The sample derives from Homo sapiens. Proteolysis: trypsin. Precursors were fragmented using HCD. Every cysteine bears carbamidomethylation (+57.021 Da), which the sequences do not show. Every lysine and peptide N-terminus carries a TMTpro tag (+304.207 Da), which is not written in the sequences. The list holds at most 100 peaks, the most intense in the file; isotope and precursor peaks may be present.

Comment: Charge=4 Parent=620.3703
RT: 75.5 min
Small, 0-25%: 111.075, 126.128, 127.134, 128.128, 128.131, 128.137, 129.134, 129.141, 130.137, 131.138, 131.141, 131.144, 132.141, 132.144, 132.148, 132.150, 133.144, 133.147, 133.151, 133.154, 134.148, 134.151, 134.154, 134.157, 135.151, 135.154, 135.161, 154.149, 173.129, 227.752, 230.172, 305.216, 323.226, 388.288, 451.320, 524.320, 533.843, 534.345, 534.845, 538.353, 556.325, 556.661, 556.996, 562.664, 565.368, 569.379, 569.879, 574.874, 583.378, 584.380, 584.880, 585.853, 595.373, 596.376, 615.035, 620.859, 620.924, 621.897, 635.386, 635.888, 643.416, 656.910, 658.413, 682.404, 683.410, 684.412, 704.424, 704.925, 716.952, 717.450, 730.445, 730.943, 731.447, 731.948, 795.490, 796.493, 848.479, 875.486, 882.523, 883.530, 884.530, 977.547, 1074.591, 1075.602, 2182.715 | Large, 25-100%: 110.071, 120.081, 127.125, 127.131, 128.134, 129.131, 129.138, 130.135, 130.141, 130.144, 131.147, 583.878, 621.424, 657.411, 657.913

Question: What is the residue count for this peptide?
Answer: The peptide has 14 residues.

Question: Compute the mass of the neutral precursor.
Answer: 2477.452 Da, which is the difference m/z − 1.00728 multiplied by 4.

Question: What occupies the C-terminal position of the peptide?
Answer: K = lysine.

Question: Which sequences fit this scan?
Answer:
* KLESVFFHSLSGSK (very high, 99%)

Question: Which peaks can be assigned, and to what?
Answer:
imm H: 110.071
imm H 13C: 111.075
imm F: 120.081
reporter: 126.128
reporter: 127.125
reporter: 127.131
reporter: 127.134
reporter: 128.128
reporter: 128.131
reporter: 128.134
reporter: 128.137
reporter: 129.131
reporter: 129.134
reporter: 129.138
reporter: 129.141
reporter: 130.135
reporter: 130.137
reporter: 130.141
reporter: 130.144
reporter: 131.138
reporter: 131.141
reporter: 131.144
reporter: 131.147
reporter: 132.141
reporter: 132.144
reporter: 132.148
reporter: 132.150
reporter: 133.144
reporter: 133.147
reporter: 133.151
reporter: 133.154
reporter: 134.148
reporter: 134.151
reporter: 134.154
reporter: 134.157
reporter: 135.151
reporter: 135.154
reporter: 135.161
intact tag: 305.216
y1: 451.320
b4^2: 533.843
b4^2 13C: 534.345
b4^2 13C2: 534.845
y2: 538.353
b5^2: 583.378
y3: 595.373
y3 13C: 596.376
b6^2: 656.910
y4: 682.404
b7^2: 730.445
y5: 795.490
y6: 882.523

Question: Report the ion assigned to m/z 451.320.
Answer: At m/z 451.320: y1, corresponding to the last residue (K), charge 1+.